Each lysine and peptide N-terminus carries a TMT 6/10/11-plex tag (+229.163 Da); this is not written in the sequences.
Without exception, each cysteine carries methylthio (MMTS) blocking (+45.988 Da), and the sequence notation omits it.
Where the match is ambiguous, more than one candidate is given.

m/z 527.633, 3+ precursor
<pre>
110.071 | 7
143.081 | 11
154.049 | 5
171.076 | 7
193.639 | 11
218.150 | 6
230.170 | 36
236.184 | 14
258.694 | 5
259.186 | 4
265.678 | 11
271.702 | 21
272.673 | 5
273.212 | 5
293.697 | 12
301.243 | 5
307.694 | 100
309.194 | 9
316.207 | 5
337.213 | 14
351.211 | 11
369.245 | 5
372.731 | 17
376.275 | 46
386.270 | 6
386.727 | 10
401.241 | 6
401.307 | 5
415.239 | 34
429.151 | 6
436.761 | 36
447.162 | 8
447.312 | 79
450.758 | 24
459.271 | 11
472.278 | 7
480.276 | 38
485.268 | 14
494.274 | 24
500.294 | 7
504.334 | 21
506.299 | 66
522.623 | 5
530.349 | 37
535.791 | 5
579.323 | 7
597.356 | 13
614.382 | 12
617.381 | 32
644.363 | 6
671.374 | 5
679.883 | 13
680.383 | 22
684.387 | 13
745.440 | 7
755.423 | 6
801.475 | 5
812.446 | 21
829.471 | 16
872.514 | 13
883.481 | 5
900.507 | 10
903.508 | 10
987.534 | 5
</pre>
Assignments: y1 +K (376.275), y2 +A (447.312), b1 +R (386.270), b1++ (193.639), b3 +LD (614.382), b3++ (307.694), b4++ +S (351.211), b5++ +A (386.727), b6 +G (829.471), b6++ (415.239), b7 +A (900.507), b7++ (450.758), b8 +S (987.534), b8++ (494.274), y3-CH4SO (530.349), y4-CH4SO (617.381), y6-CH4SO (745.440), y8-CH4SO (903.508), b3-NH3 (597.356), b4-NH3 (684.387), b5-NH3 (755.423), b6-NH3 (812.446), b7-NH3 (883.481), b8-H2O++ (485.268), a6 (801.475), a7 (872.514), prec-CH4SO+++ (506.299), cleaved tag (230.170)
Proposed peptides:
- RLDSAGASM(+15.99)AK [secure, 99%]
Modified residues: oxidation on M9; Molecular formula: C60[13C]8H119N17[15N]2O21S; Monoisotopic mass: 1579.8758 Da; Matched intensity: 64%; Bond coverage: 9 of 10; Order not fixed by the main ion series: L2-D3

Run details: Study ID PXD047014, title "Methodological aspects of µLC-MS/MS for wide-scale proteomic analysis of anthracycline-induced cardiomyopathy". The biological source of the sample is Oryctolagus cuniculus. Sample details: strain: New Zealand White; material: left ventricular myocardium; tmt channels: daunorubicin-treated and saline control, 3 animals each. The protein sample was treated with trypsin for digestion. MS2 spectra: HCD, acquired on Q Exactive.